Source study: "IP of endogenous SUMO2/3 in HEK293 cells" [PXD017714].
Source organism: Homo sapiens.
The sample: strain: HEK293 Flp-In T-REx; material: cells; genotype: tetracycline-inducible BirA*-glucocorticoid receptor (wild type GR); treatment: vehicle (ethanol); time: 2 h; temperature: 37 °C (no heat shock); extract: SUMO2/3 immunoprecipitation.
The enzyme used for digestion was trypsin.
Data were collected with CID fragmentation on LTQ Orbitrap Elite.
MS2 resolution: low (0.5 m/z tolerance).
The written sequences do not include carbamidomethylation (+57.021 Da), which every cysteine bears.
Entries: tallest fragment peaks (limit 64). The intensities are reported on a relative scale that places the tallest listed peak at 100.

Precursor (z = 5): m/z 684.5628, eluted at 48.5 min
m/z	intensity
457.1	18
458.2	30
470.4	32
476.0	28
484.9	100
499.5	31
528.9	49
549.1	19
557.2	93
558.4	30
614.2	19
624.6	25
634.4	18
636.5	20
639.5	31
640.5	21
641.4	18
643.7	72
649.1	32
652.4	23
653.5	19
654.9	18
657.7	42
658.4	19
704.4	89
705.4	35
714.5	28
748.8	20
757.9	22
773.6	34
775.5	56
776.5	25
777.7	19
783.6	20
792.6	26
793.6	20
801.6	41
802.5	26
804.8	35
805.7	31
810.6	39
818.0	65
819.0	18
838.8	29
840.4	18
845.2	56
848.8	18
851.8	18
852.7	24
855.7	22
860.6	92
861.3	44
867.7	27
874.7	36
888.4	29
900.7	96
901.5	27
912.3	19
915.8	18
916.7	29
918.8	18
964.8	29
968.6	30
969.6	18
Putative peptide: KILDPNTGEPAPVLSSPPPADVSTFLAFPSPEK - strong
PTMs: none | Molecular formula: C157H244N36O49 | Error: +2.0 ppm | Matched intensity: 31% | Bond coverage: 7 of 32 | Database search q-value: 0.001 | From protein: Ran GTPase-activating protein 1 (RANGAP1, P46060) | Protein positions: 413-445 | Observed mass: 3417.778 Da
Fragment annotation:
  484.9 b(9)^2
  900.7 y(17)^2
  557.2 y(5)
  704.4 y(6)
  775.5 y(7)
  810.6 b(16)^2
  705.4 y(6) isotope
  470.4 b(4)
  968.6 b(9)
  558.4 y(5) isotope
  888.4 y(8)
  776.5 y(7) isotope
  969.6 b(9) isotope